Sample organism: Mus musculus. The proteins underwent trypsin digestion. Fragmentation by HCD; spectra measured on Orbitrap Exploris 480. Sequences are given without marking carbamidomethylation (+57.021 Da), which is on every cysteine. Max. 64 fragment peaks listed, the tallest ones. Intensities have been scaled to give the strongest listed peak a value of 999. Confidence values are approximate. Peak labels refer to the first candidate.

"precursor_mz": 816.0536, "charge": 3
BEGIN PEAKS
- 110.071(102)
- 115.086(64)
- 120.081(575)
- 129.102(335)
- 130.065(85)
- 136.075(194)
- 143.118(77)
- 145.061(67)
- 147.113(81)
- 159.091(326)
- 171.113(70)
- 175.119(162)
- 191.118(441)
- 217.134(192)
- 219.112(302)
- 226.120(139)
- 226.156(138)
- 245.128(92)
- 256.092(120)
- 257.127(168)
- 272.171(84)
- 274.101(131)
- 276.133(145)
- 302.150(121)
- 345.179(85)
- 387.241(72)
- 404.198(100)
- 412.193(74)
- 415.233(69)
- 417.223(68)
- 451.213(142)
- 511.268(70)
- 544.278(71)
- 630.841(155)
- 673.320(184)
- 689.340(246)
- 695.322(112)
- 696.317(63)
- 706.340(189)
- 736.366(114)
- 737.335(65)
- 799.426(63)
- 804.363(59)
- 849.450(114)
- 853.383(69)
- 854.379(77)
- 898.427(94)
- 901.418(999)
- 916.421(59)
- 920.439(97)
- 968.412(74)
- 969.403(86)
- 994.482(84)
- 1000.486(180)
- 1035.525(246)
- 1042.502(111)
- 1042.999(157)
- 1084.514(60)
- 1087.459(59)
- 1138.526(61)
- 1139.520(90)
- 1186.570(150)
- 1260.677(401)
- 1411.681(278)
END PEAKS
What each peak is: 901.42 (y7) | 120.08 (F immonium) | 191.12 (a2) | 159.09 (W immonium) | 219.11 (b2) | 1411.68 (y11) | 689.34 (y5) | 217.13 (internal PF-CO) | 706.34 (y11++) | 673.32 (internal PFGLEE) | 1000.49 (y8) | 175.12 (y1) | 1043.00 (y17++ M+1) | 1186.57 (y9) | 276.13 (b3) | 451.21 (y7++) | 226.12 (internal PQ) | 302.15 (internal PFG) | 1042.50 (y17++) | 920.44 (y15++) | 245.13 (internal PF) | 272.17 (y2) | 143.12 (internal GL-CO) | 544.28 (internal PFGLE) | 511.27 (internal PQWV) | 171.11 (internal GL) | 415.23 (internal PFGL) | 145.06 (internal GS) | 804.36 (y6)
Leading candidate: AFGSPFGLEEPQWVPDKECPR (prob. 99%)
Modified residues: only the fixed ones; Precursor error: -1.4 ppm; Matched intensity: 59%; Bonds covered: 12 of 20; Protein match: Zinc finger FYVE domain-containing protein 21 (Zfyve21, Q8VCM3); Residues: 29-49